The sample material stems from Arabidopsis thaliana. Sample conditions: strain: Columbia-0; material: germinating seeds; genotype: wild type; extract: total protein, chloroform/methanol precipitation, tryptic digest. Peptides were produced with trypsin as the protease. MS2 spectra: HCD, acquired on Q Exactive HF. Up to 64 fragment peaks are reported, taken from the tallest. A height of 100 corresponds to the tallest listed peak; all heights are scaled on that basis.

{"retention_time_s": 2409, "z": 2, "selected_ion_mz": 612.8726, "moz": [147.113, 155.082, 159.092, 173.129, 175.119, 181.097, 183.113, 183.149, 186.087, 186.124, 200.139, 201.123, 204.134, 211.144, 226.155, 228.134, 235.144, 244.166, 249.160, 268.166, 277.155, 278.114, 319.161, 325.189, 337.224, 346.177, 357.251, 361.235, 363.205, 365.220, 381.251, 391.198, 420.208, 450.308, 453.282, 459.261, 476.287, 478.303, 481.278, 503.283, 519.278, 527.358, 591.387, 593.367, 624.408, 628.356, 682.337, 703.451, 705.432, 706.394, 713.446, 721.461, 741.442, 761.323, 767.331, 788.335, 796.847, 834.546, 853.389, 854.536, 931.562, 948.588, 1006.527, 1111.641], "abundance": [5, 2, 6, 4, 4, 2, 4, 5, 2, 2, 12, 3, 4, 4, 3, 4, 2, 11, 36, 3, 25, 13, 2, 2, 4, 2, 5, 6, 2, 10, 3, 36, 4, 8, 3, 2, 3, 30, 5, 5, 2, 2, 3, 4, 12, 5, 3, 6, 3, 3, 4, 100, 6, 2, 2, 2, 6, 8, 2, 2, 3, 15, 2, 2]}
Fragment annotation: 147.113 is y1 +K, 244.166 is y2 +P, 357.251 is y3 +L, 527.358 is y5 +GI, 624.408 is y6 +P, 721.461 is y7 +P, 361.235 is y7(2+), 834.546 is y8 +L, 948.588 is y9 +N, 1111.641 is y10 +Y, 277.155 is b2 +LY, 391.198 is b3 +N, 226.155 is y2-18, 931.562 is y9-17, 249.160 is a2, 363.205 is a3, 155.082 is internal PG, 183.149 is internal LP-28, 200.139 is internal NL-28, 211.144 is internal LP, 228.134 is internal NL, 268.166 is internal PGI, 278.114 is internal YN, 325.189 is internal NLP, 365.220 is internal LPPG, 381.251 is internal PGIL, 478.303 is internal PPGIL
Call: LYNLPPGILPK
Confidence: 99%
Also possible: nothing close
Mods: none
Theoretical neutral mass: 1223.7278 Da
Error: +2.3 ppm
Intensity explained: 74%
Bonds covered: 9 of 10
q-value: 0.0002
Order not fixed by the main ion series: G7-I8